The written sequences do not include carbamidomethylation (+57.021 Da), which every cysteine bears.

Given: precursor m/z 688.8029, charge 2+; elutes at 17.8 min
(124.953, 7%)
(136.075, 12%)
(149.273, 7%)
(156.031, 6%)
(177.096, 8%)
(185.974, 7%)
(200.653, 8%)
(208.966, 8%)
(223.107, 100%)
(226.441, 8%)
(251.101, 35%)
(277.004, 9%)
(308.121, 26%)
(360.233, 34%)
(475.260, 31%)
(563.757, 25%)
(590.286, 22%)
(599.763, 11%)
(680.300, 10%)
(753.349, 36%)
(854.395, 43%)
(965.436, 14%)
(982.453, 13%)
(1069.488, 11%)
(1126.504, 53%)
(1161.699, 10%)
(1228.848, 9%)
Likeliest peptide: SYGSQTYDN(+0.98)GRK, secure, 99%
PTMs: deamidation on N9
Elemental formula: C57H85N17O23
Calculated mass: 1375.6004 Da
Precursor error: -6.7 ppm
Share of listed intensity explained: 78%
Protein: beta-N-acetylhexosaminidase (Fjoh_4819, A5FAE4)
Taxon: Flavobacterium johnsoniae
Residues the ladder does not order: S1-Y2, G10-K12
Fragment assignments:
(124.953, 7%) "n/a"
(136.075, 12%) "imm Y"
(149.273, 7%) "n/a"
(156.031, 6%) "n/a"
(177.096, 8%) "n/a"
(185.974, 7%) "n/a"
(200.653, 8%) "n/a"
(208.966, 8%) "n/a"
(223.107, 100%) "a2+"
(226.441, 8%) "n/a"
(251.101, 35%) "b2+"
(277.004, 9%) "n/a"
(308.121, 26%) "b3+"
(360.233, 34%) "y3+"
(475.260, 31%) "y4+"
(563.757, 25%) "y10++"
(590.286, 22%) "y5+"
(599.763, 11%) "n/a"
(680.300, 10%) "n/a"
(753.349, 36%) "y6+"
(854.395, 43%) "y7+"
(965.436, 14%) "n/a"
(982.453, 13%) "y8+"
(1069.488, 11%) "y9+"
(1126.504, 53%) "y10+"
(1161.699, 10%) "n/a"
(1228.848, 9%) "n/a"

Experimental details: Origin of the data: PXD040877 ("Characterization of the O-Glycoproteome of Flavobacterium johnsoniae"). In terms of species, the sample is from Flavobacterium johnsoniae UW101. The sample: strain: UW101; material: soluble fraction; extract: SDS-PAGE gel bands, trypsin digest. The peptides result from digestion with trypsin. Acquisition instrument: Orbitrap Fusion Lumos.